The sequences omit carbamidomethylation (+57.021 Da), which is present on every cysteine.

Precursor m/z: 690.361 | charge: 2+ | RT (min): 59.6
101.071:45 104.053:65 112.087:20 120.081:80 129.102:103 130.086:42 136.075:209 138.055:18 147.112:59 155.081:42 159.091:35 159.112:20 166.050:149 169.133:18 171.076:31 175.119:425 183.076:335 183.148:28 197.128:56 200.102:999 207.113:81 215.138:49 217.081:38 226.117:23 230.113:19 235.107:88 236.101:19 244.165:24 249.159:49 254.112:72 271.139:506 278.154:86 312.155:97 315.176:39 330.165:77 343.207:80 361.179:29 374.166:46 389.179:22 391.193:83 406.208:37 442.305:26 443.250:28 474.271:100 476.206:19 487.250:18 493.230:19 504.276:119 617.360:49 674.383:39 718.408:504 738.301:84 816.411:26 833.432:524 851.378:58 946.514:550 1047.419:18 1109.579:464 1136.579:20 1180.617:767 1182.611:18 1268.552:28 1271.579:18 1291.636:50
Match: AQAYIDTLLTDR
Probability: 99%
Alternatives: none in contention
Chemical formula: C60H98N16O21 | Bond coverage: 9 of 11 | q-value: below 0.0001 | Protein: GumN family protein (HMPREF9195_02336, A0AA87TDW6) | Protein positions: 263-274 | Observed mass: 1378.707 Da | Residues whose order the peaks leave open: A1-Q2, T10-D11
Peaks accounted for:
175.119 y_1
391.193 y_3
504.276 y_4
617.360 y_5
718.408 y_6
833.432 y_7
946.514 y_8
1109.579 y_9
1180.617 y_10
200.102 b_2
271.139 b_3
374.166 y_3-NH3
487.250 y_4-NH3
816.411 y_7-NH3
183.076 b_2-NH3
254.112 b_3-NH3
197.128 internal TL-H2O
207.113 internal AY-CO
215.138 internal TL
217.081 internal DT
235.107 internal AY
312.155 internal IDT-H2O
330.165 internal IDT
443.250 internal IDTL
493.230 internal YIDT
101.071 immonium Q
112.087 immonium R-NH3
136.075 immonium Y
Probable co-eluting peptide: IGMTQLFDDEGR (2+, m/z 691.32): y_3 361.179, y_4 476.206, y_6 738.301, y_11 1268.552

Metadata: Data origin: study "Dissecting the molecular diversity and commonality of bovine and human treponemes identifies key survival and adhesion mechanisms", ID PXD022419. Conditions of this sample: material: cell pellet. The digesting enzyme was trypsin. The measurements were made on Q Exactive.